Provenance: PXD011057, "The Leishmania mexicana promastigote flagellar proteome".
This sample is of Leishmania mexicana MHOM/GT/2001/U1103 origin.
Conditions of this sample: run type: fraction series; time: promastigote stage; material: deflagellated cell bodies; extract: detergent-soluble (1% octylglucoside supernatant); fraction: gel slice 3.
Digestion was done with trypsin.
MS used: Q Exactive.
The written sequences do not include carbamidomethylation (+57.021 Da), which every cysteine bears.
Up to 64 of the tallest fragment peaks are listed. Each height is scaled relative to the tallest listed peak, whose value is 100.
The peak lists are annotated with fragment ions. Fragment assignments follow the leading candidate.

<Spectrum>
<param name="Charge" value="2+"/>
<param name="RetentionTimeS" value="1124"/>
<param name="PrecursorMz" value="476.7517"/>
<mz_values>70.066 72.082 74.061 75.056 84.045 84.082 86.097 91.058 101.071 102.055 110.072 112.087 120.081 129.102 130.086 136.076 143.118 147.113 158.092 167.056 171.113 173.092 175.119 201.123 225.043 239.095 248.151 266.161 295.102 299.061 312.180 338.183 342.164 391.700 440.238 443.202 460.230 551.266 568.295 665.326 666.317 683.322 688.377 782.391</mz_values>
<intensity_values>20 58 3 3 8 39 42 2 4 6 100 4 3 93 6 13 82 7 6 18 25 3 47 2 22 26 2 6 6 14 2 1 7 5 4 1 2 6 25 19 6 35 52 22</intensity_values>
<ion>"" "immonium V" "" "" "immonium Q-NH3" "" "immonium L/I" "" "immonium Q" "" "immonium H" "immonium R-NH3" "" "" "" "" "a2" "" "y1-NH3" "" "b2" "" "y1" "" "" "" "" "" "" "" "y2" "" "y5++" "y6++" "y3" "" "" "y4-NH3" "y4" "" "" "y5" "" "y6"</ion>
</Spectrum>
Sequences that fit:
  GIVDQQHR (99%)
Mods: none | Calculated monoisotopic mass: 951.4886 Da | Precursor error: +0.2 ppm | Share of listed intensity explained: 56% | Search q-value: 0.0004 | Protein: Probable 26S proteasome regulatory subunit rpn-6.2 (LMXM_02_0370, E9AJK0) | Organism: Leishmania mexicana